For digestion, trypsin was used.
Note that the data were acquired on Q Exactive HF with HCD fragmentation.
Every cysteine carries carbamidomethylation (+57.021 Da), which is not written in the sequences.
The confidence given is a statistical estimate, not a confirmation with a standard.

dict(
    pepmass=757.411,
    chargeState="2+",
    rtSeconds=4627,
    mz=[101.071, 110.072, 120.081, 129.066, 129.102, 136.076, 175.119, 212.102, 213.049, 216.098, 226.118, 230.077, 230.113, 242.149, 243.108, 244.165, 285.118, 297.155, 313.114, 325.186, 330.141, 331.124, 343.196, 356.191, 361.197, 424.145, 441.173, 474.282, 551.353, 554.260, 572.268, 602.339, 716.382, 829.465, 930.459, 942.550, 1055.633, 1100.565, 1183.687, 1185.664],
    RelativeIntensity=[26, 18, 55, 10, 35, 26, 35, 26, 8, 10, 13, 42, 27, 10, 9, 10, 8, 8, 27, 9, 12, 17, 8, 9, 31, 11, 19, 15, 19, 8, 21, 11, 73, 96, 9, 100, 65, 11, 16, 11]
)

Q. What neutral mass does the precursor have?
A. 1512.807 Da; that is (m/z − 1.00728) times 2.

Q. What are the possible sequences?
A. DNTQLLINQLWR
Posterior probability: 99%

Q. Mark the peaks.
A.
101.07 imm Q
175.12 y1
212.10 internal TQ-H2O
213.05 b2-NH3
216.10 internal NT
230.08 b2
230.11 internal TQ
242.15 internal QL
243.11 internal NQ
313.11 b3-H2O
325.19 internal TQL-H2O
331.12 b3
343.20 internal TQL
356.19 internal INQ
361.20 y2
441.17 b4-H2O
474.28 y3
554.26 b5-H2O
572.27 b5
602.34 y4
716.38 y5
829.47 y6
942.55 y7
1055.63 y8
1183.69 y9

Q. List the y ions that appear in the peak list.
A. y1, y2, y3, y4, y5, y6, y7, y8 and y9.